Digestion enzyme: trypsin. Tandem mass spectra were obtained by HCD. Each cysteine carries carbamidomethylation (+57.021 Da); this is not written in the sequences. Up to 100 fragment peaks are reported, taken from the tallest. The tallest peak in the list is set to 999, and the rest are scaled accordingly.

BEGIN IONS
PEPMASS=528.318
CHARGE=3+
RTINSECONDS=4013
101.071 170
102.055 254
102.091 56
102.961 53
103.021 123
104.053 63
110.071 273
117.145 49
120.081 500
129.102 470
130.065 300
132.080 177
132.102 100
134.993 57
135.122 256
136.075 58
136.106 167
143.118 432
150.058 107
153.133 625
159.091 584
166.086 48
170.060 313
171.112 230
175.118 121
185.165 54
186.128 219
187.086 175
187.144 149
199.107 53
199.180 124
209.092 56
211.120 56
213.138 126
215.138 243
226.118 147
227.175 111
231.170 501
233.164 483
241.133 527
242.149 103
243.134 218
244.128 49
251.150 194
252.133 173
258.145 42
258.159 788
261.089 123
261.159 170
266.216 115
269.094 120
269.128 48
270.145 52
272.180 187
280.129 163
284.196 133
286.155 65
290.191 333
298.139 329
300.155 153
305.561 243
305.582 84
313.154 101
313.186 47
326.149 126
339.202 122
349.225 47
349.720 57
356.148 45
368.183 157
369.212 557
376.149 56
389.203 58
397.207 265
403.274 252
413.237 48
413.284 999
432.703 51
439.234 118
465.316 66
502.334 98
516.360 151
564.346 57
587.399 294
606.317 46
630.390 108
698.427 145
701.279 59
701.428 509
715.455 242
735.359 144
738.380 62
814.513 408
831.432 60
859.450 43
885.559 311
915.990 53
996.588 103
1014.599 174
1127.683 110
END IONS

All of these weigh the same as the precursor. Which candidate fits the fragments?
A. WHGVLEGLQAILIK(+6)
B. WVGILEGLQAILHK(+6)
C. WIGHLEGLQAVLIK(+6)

Answer B: WVGILEGLQAILHK(+6). Counting the matched b and y ions gives 2 for A, 11 for B and 3 for C.

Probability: 0.99
Fragment ions:
mz,ion
101.071,Q immonium
102.055,E immonium
110.071,H immonium
135.122,y1-H2O
136.106,y1-NH3
153.133,y1
159.091,W immonium
258.159,a2
272.180,y2-H2O
284.196,int. GIL
286.155,b2
290.191,y2
300.155,int. LEG
313.186,int. LQA
349.720,y6-NH3 2+
403.274,y3
413.237,int. GILE
516.360,y4
564.346,y10 2+
587.399,y5
698.427,y6-NH3
715.455,y6
885.559,y8
996.588,y9-H2O
1014.599,y9
1127.683,y10